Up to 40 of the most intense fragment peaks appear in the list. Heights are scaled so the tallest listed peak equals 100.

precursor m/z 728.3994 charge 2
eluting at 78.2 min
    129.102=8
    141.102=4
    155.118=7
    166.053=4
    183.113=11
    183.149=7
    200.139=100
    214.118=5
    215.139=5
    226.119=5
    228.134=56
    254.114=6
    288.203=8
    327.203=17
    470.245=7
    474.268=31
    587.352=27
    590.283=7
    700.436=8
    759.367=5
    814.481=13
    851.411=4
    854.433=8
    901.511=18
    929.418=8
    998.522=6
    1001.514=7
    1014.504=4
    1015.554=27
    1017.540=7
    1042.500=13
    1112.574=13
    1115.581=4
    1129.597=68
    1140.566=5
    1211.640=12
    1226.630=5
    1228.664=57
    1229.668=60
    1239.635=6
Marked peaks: 200.14 -> a2, 1129.60 -> y10, 1229.67 -> y11+i, 1228.66 -> y11, 228.13 -> b2, 474.27 -> y4, 587.35 -> y5, 1015.55 -> y9, 901.51 -> y8, 327.20 -> b3, 1112.57 -> y10-NH3, 814.48 -> y7, 1211.64 -> y11-NH3, 700.44 -> y6, 288.20 -> y2, 998.52 -> y9-NH3, 214.12 -> int(VN)
Candidates, best first:
1. NIVNNSNILGERL (confident, 99%)
Molecular formula: C61H106N20O21; Matched intensity: 78%; Cleavages seen: 9 of 12; Source protein: Medium-chain acyl-CoA ligase ACSF2, mitochondrial (ACSF2, Q96CM8); Location: 279-291; Neutral mass: 1454.784 Da; Stretches of unproven order: N1-I2, G10-E11, R12-L13

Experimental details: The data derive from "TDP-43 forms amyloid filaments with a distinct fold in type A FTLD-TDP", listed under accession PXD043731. Organism: Homo sapiens. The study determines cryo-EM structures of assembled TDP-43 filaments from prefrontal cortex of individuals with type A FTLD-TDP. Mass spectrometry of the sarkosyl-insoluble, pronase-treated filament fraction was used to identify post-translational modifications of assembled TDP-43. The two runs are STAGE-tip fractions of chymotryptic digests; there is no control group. Digestion was done with chymotrypsin. Mass spectrometer: Orbitrap Eclipse. Fragmentation method: HCD.